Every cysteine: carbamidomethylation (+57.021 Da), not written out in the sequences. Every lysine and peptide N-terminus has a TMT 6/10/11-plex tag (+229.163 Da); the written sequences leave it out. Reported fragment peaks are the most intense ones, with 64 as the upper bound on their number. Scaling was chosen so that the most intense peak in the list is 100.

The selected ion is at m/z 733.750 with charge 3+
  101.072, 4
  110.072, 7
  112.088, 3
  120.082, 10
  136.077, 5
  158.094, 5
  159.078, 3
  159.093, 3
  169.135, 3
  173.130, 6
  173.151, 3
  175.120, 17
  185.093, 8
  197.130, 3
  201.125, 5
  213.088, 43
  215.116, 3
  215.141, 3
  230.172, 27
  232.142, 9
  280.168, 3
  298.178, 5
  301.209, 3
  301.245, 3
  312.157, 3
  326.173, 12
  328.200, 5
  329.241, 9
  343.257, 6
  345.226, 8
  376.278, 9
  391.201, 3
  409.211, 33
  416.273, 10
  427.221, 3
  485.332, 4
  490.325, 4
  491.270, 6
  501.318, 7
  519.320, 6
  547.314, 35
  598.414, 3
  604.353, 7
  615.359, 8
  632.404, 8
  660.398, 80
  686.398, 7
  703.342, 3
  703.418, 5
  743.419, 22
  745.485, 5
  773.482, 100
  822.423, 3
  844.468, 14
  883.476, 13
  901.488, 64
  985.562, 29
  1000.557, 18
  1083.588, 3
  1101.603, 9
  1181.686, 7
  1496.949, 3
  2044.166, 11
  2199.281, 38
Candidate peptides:
#1 VSMLLPDLTVGTGANGVIGR [confident]
Calculated mass: 2198.2296 Da | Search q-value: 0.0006 | From protein: Superoxide dismutase [Cu-Zn] (H16_B1110, Q0K273) | Order not shown by the fragments: P6-D7, G16-V17
Peak identities:
  101.072, 4 (?)
  110.072, 7 (?)
  112.088, 3 (imm R-NH3)
  120.082, 10 (?)
  136.077, 5 (?)
  158.094, 5 (y(1)-NH3)
  159.078, 3 (int GT)
  159.093, 3 (?)
  169.135, 3 (?)
  173.130, 6 (int TV-CO)
  173.151, 3 (?)
  175.120, 17 (y(1))
  185.093, 8 (int PD-CO)
  197.130, 3 (int LT-H2O)
  201.125, 5 (int TV)
  213.088, 43 (int PD)
  215.116, 3 (y(2)-NH3)
  215.141, 3 (int LT)
  230.172, 27 (whole tag)
  232.142, 9 (y(2))
  280.168, 3 (?)
  298.178, 5 (?)
  301.209, 3 (?)
  301.245, 3 (a(1))
  312.157, 3 (?)
  326.173, 12 (int LPD)
  328.200, 5 (y(3)-NH3)
  329.241, 9 (b(1))
  343.257, 6 (?)
  345.226, 8 (y(3))
  376.278, 9 (?)
  391.201, 3 (?)
  409.211, 33 (?)
  416.273, 10 (b(2))
  427.221, 3 (int PDLT)
  485.332, 4 (?)
  490.325, 4 (?)
  491.270, 6 (?)
  501.318, 7 (y(5))
  519.320, 6 (a(3))
  547.314, 35 (b(3))
  598.414, 3 (?)
  604.353, 7 (?)
  615.359, 8 (y(6))
  632.404, 8 (a(4))
  660.398, 80 (b(4))
  686.398, 7 (y(7))
  703.342, 3 (?)
  703.418, 5 (?)
  743.419, 22 (y(8))
  745.485, 5 (a(5))
  773.482, 100 (b(5))
  822.423, 3 (?)
  844.468, 14 (y(9))
  883.476, 13 (y(10)-H2O)
  901.488, 64 (y(10))
  985.562, 29 (b(7))
  1000.557, 18 (y(11))
  1083.588, 3 (y(12)-H2O)
  1101.603, 9 (y(12))
  1181.686, 7 (b(9)-H2O)
  1496.949, 3 (?)
  2044.166, 11 (?)
  2199.281, 38 (?)

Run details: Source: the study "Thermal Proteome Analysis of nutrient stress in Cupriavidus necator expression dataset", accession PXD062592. The sample under study is from Cupriavidus necator H16. Conditions of this sample: strain: H16; material: cells. Digestion was done with trypsin. Data were collected on Q Exactive. These are deconvoluted peaks, so an ion of higher charge, the precursor included, can appear at its 1+ m/z.